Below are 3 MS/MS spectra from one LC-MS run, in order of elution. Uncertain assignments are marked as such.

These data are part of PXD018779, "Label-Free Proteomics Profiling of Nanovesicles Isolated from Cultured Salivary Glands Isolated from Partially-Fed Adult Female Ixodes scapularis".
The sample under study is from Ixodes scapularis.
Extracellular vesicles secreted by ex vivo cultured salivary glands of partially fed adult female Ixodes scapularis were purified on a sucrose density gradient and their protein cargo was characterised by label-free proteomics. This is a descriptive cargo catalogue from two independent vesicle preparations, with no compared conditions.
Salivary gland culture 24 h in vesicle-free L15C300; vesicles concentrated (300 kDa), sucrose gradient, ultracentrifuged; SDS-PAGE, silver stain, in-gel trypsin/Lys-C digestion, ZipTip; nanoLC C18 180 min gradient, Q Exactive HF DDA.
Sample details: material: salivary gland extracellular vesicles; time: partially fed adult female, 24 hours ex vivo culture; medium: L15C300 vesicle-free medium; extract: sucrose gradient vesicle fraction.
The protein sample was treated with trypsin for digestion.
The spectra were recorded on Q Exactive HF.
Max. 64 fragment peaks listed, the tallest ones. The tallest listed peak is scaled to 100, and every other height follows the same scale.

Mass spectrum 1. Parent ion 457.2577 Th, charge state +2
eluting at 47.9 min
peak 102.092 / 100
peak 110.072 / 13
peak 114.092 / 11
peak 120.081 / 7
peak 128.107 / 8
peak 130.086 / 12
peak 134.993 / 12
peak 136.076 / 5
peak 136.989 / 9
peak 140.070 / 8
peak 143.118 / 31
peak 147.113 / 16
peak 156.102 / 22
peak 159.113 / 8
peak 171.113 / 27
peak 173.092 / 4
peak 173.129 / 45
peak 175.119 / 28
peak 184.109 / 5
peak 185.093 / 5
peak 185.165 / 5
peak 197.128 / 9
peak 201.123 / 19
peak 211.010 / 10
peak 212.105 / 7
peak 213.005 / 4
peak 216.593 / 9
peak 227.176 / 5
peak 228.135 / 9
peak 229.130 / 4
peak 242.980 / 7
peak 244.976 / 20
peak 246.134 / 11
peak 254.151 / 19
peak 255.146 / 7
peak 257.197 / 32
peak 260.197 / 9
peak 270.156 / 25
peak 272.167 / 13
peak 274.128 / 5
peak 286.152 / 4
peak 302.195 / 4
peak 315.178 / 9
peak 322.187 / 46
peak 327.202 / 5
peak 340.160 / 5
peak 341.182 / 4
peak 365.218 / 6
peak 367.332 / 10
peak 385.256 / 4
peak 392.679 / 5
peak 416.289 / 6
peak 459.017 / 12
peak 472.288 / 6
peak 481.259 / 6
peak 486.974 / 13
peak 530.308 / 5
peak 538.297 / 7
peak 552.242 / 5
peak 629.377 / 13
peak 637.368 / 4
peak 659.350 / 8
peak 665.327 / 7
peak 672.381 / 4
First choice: none found

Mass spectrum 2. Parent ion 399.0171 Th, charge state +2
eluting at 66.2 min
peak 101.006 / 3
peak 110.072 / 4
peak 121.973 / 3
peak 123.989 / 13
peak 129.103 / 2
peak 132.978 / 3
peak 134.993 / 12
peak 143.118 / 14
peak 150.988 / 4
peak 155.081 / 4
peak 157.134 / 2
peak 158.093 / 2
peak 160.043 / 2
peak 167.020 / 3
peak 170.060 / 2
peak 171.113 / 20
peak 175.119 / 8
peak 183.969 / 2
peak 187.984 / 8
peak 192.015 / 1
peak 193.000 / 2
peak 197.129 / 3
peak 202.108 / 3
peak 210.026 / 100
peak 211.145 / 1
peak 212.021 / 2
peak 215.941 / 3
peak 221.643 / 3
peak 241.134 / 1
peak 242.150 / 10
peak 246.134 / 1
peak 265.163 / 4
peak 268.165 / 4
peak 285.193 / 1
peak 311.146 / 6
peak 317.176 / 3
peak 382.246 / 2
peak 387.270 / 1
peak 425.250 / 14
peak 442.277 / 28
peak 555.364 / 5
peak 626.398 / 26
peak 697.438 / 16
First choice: none found
A peptide near this m/z would explain some peaks: VAALPGLR, 2+, precursor 398.76. Ions: b(2) 171.113, y(1) 175.119, b(3) 242.150, y(4) 442.277, y(5) 555.364, y(6) 626.398, y(7) 697.438

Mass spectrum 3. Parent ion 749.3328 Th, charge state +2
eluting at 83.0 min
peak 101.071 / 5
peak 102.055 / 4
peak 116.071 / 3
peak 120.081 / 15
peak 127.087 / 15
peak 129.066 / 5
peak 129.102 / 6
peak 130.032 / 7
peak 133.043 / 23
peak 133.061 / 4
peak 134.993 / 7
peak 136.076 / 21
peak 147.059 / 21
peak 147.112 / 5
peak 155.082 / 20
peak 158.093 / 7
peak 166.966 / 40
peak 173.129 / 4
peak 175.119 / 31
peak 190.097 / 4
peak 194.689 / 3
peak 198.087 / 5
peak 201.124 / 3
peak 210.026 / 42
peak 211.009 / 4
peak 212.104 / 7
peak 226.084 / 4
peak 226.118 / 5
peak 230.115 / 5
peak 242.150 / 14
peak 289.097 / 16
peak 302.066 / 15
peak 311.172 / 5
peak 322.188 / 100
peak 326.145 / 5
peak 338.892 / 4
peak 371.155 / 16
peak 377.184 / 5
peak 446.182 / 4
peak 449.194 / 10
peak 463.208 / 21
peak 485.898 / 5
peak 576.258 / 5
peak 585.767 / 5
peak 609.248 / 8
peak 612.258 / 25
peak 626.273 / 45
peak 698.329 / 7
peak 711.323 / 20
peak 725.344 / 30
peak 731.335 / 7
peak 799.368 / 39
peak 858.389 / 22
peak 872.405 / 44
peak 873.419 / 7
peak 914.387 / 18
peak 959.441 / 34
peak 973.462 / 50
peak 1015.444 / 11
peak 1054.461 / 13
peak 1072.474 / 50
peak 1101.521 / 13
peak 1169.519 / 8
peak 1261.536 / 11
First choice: GDVGPGTDTNFDFR, probability 0.98
Theoretical neutral mass: 1496.6532 Da
Precursor mass error: -1.4 ppm
Backbone bonds with an ion: 8 of 13
Protein's organism: Ixodes scapularis
Interpreted peaks: [(175.119, "y(1)"), (322.188, "y(2)"), (698.329, "y(5)"), (799.368, "y(6)"), (1015.444, "y(8)"), (1072.474, "y(9)"), (1169.519, "y(10)"), (914.387, "b(10)"), (158.093, "y(1)-NH3"), (449.194, "y(7)-NH3++"), (1054.461, "y(9)-H2O"), (576.258, "y(10)-H2O++"), (212.104, "int GPG"), (311.172, "int VGPG"), (371.155, "int PGTD"), (120.081, "imm(F)")]